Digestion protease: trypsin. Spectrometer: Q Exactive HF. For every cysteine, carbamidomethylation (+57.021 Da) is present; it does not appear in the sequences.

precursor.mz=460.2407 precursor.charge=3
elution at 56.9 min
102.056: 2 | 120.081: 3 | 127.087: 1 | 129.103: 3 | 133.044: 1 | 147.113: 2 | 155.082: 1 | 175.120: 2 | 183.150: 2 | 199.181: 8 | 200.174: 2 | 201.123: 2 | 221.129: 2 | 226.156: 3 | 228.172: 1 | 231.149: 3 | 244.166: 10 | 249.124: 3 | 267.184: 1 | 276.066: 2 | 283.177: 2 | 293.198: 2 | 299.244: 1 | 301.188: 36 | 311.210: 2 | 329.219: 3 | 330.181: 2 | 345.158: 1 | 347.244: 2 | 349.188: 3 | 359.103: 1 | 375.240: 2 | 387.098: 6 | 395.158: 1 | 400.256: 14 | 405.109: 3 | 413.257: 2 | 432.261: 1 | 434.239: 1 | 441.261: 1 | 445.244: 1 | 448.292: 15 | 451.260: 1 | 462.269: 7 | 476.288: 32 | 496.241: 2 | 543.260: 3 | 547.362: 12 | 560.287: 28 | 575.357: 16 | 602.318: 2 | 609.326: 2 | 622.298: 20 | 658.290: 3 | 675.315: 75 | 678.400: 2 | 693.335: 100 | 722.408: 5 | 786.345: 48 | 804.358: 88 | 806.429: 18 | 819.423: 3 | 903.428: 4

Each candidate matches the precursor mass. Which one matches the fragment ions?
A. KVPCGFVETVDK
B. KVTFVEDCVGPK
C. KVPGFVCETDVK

Result: B, KVTFVEDCVGPK. Ion types: b and y; matched: 2 for A, 13 for B and 2 for C.

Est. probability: 99%
Fragment assignments: 102.06 [imm E] | 120.08 [imm F] | 127.09 [internal-GP-CO] | 129.10 [y1-H2O] | 133.04 [imm C(cam)] | 147.11 [y1] | 155.08 [internal-GP] | 200.17 [a2] | 201.12 [internal-VT] | 221.13 [internal-TF-CO] | 226.16 [y2-H2O] | 228.17 [b2] | 244.17 [y2] | 249.12 [internal-TF] | 276.07 [internal-DC] | 283.18 [y3-H2O] | 301.19 [y3] | 311.21 [b3-H2O] | 329.22 [b3] | 387.10 [internal-EDC-H2O] | 400.26 [y4] | 405.11 [internal-EDC] | 448.29 [a4] | 476.29 [b4] | 543.26 [y5-NH3] | 547.36 [a5] | 560.29 [y5] | 575.36 [b5] | 658.29 [y6-NH3] | 675.32 [y6] | 786.35 [y7-H2O] | 804.36 [y7] | 819.42 [b7] | 903.43 [y8]